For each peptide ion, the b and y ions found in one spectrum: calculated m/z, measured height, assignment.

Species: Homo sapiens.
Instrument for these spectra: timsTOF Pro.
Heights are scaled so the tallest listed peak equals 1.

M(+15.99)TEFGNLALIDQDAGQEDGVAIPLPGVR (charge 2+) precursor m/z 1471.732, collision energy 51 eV
[274.187:0.065] "y2"
[331.209:0.440] "y3"
[428.262:0.744] "y4"
[525.201:0.315] "b4"
[582.223:0.155] "b5"
[638.398:1.000] "y6"
[696.266:0.190] "b6"
[751.482:0.250] "y7"
[809.350:0.143] "b7"
[822.520:0.220] "y8"
[880.387:0.357] "b8"
[921.588:0.232] "y9"
[978.609:0.464] "y10"
[993.471:0.256] "b9"
[1093.636:0.387] "y11"
[1106.555:0.155] "b10"
[1221.582:0.060] "b11"
[1222.679:0.220] "y12"
[1535.705:0.060] "b14"

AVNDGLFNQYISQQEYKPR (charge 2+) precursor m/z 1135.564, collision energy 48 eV
[272.172:0.463] "y2"
[285.156:0.512] "b3"
[400.267:0.573] "y3"
[563.330:1.000] "y4"
[570.288:0.646] "b6"
[717.357:0.939] "b7"
[1035.522:0.281] "y8"
[1148.606:0.476] "y9"

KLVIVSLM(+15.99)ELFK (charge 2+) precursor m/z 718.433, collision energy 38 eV
[294.181:0.539] "y2"
[341.255:1.000] "b3"
[407.265:0.657] "y3"
[454.339:0.235] "b4"
[536.308:0.784] "y4"
[553.407:0.539] "b5"
[640.439:0.225] "b6"
[683.343:0.471] "y5"
[753.523:0.098] "b7"
[883.459:0.539] "y7"
[900.559:0.118] "b8"
[982.528:0.588] "y8"
[1029.601:0.706] "b9"
[1095.612:0.500] "y9"
[1194.680:0.373] "y10"

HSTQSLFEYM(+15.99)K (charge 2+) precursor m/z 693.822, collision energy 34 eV
[294.148:1.000] "y2"
[454.204:0.148] "b4"
[457.212:0.679] "y3"
[541.237:0.667] "b5"
[586.254:0.827] "y4"
[654.321:0.605] "b6"
[733.323:0.691] "y5"
[801.389:0.642] "b7"
[846.407:0.654] "y6"
[930.432:0.432] "b8"
[933.439:0.580] "y7"
[1061.497:0.852] "y8"
[1093.495:0.691] "b9"
[1162.545:0.148] "y9"
[1249.577:0.481] "y10"

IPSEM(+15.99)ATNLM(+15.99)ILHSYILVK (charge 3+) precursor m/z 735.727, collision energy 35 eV
[211.144:0.532] "b2"
[246.181:0.585] "y2"
[298.176:0.606] "b3"
[359.265:0.745] "y3"
[427.219:0.255] "b4"
[430.255:1.000] "y7^2+"
[472.349:0.340] "y4"
[574.254:0.627] "b5"
[616.857:0.840] "y10^2+"
[645.291:0.436] "b6"
[673.399:0.468] "y11^2+"
[722.445:0.415] "y6"
[742.368:1.000] "b13^2+"
[746.339:0.479] "b7"
[780.945:0.766] "y13^2+"
[785.884:0.138] "b14^2+"
[816.463:0.904] "y14^2+"
[859.504:0.117] "y7"
[860.382:0.362] "b8"
[867.415:0.128] "b15^2+"
[889.981:0.415] "y15^2+"
[923.958:0.532] "b16^2+"
[972.588:0.755] "y8"
[973.466:0.447] "b9"
[980.500:0.106] "b17^2+"
[998.018:0.500] "y17^2+"
[1030.034:0.670] "b18^2+"
[1046.544:0.542] "y18^2+"
[1085.672:0.585] "y9"
[1120.501:0.649] "b10"
[1232.707:0.873] "y10"

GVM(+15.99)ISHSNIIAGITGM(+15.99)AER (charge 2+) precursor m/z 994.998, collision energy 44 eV
[304.133:1.000] "b3"
[304.162:0.462] "y2"
[375.199:0.462] "y3"
[504.249:0.796] "b5"
[522.234:0.774] "y4"
[579.255:0.398] "y5"
[641.308:0.688] "b6"
[680.303:0.237] "y6"
[728.340:0.634] "b7"
[793.387:0.656] "y7"
[842.383:0.452] "b8"
[850.409:0.269] "y8"
[921.446:0.108] "y9"
[955.467:0.419] "b9"
[1034.530:0.570] "y10"
[1068.551:0.312] "b10"
[1139.588:0.301] "b11"
[1147.614:0.258] "y11"
[1196.609:0.269] "b12"
[1261.657:0.430] "y12"
[1348.689:0.258] "y13"